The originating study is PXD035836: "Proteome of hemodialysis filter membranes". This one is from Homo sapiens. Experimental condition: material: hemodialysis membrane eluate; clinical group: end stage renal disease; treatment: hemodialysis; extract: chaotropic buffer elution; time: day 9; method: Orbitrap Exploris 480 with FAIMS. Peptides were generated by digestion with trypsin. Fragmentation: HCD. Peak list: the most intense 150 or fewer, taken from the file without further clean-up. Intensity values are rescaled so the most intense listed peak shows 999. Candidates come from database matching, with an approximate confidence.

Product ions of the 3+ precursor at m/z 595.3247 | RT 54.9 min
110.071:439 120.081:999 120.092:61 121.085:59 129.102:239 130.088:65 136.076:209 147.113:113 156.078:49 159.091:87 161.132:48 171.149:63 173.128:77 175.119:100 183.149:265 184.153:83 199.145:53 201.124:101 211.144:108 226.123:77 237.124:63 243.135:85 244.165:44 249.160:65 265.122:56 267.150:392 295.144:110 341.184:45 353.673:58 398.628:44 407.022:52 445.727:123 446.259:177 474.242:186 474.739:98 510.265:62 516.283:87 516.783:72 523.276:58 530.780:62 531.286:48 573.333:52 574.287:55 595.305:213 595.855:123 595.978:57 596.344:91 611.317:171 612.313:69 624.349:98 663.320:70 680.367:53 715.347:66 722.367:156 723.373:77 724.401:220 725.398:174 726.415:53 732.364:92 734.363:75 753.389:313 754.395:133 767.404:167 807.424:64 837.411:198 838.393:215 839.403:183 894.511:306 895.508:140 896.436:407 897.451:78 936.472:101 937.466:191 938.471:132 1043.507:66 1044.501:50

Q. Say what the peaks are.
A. 175.119 y1 | 510.265 y4 | 611.317 y5 | 724.401 y6 | 894.511 y8 | 516.283 y9(2+) | 624.349 b6 | 753.389 b7 | 445.727 b8(2+) | 474.242 b9(2+) | 530.780 b10(2+) | 1043.507 b10-NH3 | 725.398 a7 | 110.071 immonium H | 120.081 immonium F | 121.085 immonium F+i | 474.739 b9(2+)+i | 516.783 y9(2+)+i | 531.286 b10(2+)+i | 754.395 b7+i | 895.508 y8+i | 1044.501 b10-NH3+i

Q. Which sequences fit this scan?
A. RAPGELEHGLITFSTR
ID confidence: 0.99

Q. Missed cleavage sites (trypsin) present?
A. 1 altogether: after R1.

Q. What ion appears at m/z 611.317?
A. Ion: y5. m/z: 611.317. Corresponds to the last 5 residues (TFSTR), charge 1+.